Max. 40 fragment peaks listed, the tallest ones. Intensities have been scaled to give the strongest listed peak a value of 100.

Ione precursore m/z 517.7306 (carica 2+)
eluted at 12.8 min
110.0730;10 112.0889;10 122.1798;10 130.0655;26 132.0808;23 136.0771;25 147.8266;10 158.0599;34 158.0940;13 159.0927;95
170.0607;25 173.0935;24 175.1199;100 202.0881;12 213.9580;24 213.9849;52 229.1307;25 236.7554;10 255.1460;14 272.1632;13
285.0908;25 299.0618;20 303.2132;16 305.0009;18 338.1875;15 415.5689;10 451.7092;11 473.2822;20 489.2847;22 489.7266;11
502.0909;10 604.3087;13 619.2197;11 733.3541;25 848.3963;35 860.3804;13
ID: WDEDGEKR - secure
Modifications: none; Calculated monoisotopic mass: 1033.4465 Da; Error: +0.2 ppm; Intensity explained: 35%; Bonds covered: 5 of 7; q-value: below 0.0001; Neutral mass: 1033.447 Da
What each peak is: y1 = 175.1199; y2 = 303.2132; y4 = 489.2847; y5 = 604.3087; y6 = 733.3541; y1-17 = 158.0940; Imm-R-17 = 112.0889; Imm-W = 159.0927

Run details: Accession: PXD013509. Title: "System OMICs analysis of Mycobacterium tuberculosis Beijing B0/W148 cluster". The sample under study is from Mycobacterium tuberculosis. Proteogenomic and multi-omics characterisation of Mycobacterium tuberculosis strain RUS_B0, a representative of the Beijing B0/W148 cluster, compared with reference strain H37Rv. Label-free proteomics of cultured cells was combined with genome and RNA-seq data to find expression differences, correct gene start sites and identify new genes; the H37Rv proteome came from a separate dataset. Conditions of this sample: material: cells; medium: Middlebrook 7H9 with OADC; extract: whole-cell lysate, in-gel trypsin digest. Proteins were proteolysed with trypsin. Data acquired on Q Exactive.